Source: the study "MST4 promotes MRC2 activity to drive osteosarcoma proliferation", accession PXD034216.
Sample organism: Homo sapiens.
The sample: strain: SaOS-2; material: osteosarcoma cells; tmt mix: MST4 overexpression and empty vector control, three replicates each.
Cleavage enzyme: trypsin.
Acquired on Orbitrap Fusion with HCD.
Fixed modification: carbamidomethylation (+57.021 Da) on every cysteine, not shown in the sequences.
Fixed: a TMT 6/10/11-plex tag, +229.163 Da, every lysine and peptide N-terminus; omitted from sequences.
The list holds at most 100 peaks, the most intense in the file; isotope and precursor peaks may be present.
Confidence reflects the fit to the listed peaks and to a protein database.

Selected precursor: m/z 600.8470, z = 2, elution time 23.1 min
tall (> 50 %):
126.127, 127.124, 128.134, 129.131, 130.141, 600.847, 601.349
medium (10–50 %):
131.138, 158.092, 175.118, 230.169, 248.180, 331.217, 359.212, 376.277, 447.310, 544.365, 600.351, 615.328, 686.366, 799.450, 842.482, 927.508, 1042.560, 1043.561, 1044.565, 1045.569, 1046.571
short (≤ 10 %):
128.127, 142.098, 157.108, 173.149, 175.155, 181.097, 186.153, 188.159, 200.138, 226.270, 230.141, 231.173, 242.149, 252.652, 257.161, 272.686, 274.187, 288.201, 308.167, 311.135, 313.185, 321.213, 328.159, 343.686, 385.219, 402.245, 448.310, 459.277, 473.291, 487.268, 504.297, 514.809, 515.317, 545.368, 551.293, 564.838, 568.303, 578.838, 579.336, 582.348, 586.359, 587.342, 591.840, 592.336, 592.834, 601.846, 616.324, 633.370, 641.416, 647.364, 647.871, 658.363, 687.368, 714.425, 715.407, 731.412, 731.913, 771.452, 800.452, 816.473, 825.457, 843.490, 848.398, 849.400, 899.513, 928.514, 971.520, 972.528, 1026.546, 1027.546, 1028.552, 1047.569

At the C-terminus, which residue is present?
That is arginine (R).

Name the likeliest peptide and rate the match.
EQQALQVR - very strong

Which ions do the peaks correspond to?
600.847 → precursor(2+)
601.349 → precursor(2+) isotope
127.124 → reporter
128.134 → reporter
130.141 → reporter
126.127 → reporter
129.131 → reporter
131.138 → reporter
175.118 → y1
230.169 → cleaved tag
686.366 → b4
799.450 → b5
615.328 → b3
359.212 → b1
842.482 → y7
927.508 → b6
158.092 → y1-NH3
331.217 → a1
487.268 → b2
687.368 → b4 isotope
800.452 → b5 isotope
601.846 → precursor(2+) 2nd isotope
928.514 → b6 isotope
402.245 → y3
843.490 → y7 isotope
714.425 → y6
257.161 → y2-NH3
592.336 → precursor-NH3(2+)
128.127 → reporter
274.187 → y2
591.840 → precursor-H2O(2+)
899.513 → a6
385.219 → y3-NH3
592.834 → precursor-NH3(2+) isotope
313.185 → internal QAL
231.173 → cleaved tag isotope
459.277 → a2
825.457 → y7-NH3
157.108 → y1-H2O
328.159 → internal QQA
771.452 → a5

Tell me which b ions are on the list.
b1, b2, b3, b4, b5 and b6.

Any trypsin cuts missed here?
None present.